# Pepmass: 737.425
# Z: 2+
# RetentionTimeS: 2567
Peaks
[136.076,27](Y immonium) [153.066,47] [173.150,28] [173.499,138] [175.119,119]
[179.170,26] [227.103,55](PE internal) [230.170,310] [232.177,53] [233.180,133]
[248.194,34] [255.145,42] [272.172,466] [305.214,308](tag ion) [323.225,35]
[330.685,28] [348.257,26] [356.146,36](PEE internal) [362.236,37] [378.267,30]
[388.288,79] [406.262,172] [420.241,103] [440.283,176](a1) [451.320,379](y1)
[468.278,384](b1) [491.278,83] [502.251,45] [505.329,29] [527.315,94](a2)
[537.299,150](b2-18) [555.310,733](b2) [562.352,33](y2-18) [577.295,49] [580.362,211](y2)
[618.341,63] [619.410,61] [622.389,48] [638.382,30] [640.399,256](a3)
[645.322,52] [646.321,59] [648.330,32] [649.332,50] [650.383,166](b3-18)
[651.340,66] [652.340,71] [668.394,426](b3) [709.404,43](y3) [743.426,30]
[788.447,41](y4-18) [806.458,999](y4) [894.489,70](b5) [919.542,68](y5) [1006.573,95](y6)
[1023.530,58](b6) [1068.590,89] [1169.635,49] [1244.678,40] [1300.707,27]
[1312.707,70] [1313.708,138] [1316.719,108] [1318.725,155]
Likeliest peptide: (+304.21)-YSIPEEK(+304.21) (confidence 98%)
Modifications: a TMTpro tag on the N-terminus and a TMTpro tag on K7 | Theoretical neutral mass: 1472.8372 Da | Intensity explained: 59% | Bond coverage: 6 of 6 | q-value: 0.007

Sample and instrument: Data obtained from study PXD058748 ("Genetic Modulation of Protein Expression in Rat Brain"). The biological material was derived from Rattus norvegicus. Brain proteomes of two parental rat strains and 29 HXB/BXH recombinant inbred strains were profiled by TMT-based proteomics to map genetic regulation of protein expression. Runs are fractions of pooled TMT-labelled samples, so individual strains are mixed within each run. Conditions of this sample: material: whole brain. Digestion: trypsin. How were the spectra acquired? On Orbitrap Fusion, using HCD.